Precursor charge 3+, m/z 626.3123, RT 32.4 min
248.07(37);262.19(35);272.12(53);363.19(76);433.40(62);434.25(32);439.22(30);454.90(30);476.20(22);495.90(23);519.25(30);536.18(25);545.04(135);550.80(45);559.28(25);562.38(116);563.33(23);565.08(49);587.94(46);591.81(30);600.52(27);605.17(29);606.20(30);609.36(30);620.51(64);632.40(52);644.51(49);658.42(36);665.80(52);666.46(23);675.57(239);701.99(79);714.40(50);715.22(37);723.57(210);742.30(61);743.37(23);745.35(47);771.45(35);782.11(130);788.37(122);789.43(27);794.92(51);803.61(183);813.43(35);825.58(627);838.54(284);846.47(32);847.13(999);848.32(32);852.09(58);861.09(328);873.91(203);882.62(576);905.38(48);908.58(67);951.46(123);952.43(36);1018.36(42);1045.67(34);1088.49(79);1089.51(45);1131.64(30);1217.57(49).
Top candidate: LASC[Carbamidomethyl]DIEHYLLEK[Carbamyl]SR
Reliability: 80%
Competing matches: anything else [20%]
Observed mass: 1875.915 Da
Peak labels: [(262.19, "y2"), (272.12, "b3"), (476.20, "y7^2"), (545.04, "y8^2 or b9^2"), (562.38, "y4"), (563.33, "y4 M+1"), (609.36, "y9^2"), (665.80, "y10^2"), (675.57, "y5"), (723.57, "y11^2"), (788.37, "y6"), (803.61, "y12^2"), (847.13, "y13^2"), (852.09, "b14^2"), (873.91, "y14-NH3^2 or y14-H2O^2"), (882.62, "y14^2"), (951.46, "y7"), (952.43, "y7 M+1"), (1088.49, "y8"), (1217.57, "y9")]

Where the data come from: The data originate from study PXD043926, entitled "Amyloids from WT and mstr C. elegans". The sample comes from Caenorhabditis elegans. Conditions of this sample: strain: N2; genotype: wild type; material: whole worms; time: young adult; extract: amyloid enrichment (water-recovered, NaCl-precipitated insoluble fraction). Enzyme used for proteolysis: trypsin. MS/MS on Orbitrap Fusion Lumos, fragmentation by HCD. Fragment m/z values are accurate only to about 0.5.